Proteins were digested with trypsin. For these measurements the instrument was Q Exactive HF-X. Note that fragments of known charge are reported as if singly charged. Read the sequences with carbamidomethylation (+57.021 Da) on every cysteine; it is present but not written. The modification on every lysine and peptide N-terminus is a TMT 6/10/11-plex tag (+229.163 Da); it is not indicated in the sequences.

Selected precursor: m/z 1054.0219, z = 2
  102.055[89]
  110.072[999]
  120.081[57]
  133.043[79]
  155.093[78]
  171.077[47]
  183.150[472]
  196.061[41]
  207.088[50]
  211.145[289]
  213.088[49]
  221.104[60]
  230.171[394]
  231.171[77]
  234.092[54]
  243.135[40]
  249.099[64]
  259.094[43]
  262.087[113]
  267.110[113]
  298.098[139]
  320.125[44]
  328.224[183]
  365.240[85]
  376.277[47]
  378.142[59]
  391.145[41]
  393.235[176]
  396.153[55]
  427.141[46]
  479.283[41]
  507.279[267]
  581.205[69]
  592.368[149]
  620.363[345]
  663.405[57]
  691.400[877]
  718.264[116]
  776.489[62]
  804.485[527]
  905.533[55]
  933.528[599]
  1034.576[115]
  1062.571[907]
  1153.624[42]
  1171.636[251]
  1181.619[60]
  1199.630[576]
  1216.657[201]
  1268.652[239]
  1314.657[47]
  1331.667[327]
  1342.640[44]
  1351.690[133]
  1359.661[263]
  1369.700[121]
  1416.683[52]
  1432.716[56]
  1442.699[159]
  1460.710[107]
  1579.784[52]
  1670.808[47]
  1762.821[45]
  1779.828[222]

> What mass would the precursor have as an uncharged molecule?
2106.029 Da, from (m/z − 1.00728) × 2.

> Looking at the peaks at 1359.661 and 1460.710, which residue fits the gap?
Observed 101.049, residue mass 101.048, matched to threonine (T).

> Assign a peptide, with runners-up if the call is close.
* YNLAIEEHCTFGDPIV | 0.99

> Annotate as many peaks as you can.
[(102.055, "immonium E"), (110.072, "immonium H"), (120.081, "immonium F"), (133.043, "immonium C(cam)"), (183.150, "int. PI-CO"), (211.145, "int. PI"), (213.088, "int. DP"), (230.171, "whole tag"), (231.171, "y2"), (234.092, "int. CT-CO"), (243.135, "int. IE"), (249.099, "int. EH-H2O"), (259.094, "int. EE"), (262.087, "int. CT"), (267.110, "int. EH"), (298.098, "int. HC"), (320.125, "int. FGD"), (328.224, "y3"), (365.240, "a1"), (378.142, "int. EEH-H2O"), (393.235, "b1"), (396.153, "int. EEH"), (427.141, "int. EHC"), (479.283, "a2"), (507.279, "b2"), (592.368, "a3"), (620.363, "b3"), (663.405, "a4"), (691.400, "b4"), (776.489, "a5"), (804.485, "b5"), (905.533, "a6"), (933.528, "b6"), (1034.576, "a7"), (1062.571, "b7"), (1171.636, "a8"), (1181.619, "b8-H2O"), (1199.630, "b8"), (1331.667, "a9"), (1342.640, "b9-NH3"), (1359.661, "b9"), (1432.716, "a10"), (1442.699, "b10-H2O"), (1460.710, "b10"), (1779.828, "b13")]